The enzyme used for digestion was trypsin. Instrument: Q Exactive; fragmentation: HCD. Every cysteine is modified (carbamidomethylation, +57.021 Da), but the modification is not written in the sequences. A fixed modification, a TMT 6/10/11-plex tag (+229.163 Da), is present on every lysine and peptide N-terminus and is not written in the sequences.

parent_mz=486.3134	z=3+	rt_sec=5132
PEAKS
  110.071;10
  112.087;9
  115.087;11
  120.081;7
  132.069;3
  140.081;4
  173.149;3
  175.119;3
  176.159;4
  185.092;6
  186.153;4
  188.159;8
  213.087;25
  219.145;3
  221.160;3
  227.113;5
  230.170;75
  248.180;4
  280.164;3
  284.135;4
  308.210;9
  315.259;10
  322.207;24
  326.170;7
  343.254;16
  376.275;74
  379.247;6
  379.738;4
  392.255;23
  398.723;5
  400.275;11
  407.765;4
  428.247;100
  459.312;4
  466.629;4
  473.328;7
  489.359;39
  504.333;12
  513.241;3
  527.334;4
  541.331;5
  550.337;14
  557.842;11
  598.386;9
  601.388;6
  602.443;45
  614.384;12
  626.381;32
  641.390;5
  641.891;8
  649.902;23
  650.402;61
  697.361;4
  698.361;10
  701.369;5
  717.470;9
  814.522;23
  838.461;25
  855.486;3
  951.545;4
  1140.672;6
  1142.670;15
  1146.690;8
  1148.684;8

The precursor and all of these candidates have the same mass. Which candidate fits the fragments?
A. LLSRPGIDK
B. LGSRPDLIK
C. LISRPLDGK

B; LGSRPDLIK.

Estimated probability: 0.99
Peak assignments: y1 at 376.275; y2 at 489.359; y3 at 602.443; y4 at 717.470; y5 at 814.522; y5++ at 407.765; y8++ at 557.842; b1 at 343.254; b2 at 400.275; b4++ at 322.207; b6 at 855.486; b6++ at 428.247; b8++ at 541.331; b4-NH3 at 626.381; b6-NH3 at 838.461; b7-NH3 at 951.545; a1 at 315.259; a3 at 459.312; internal-PD-CO at 185.092; internal-PD at 213.087; internal-PDL at 326.170; imm R-NH3 at 112.087; whole tag at 230.170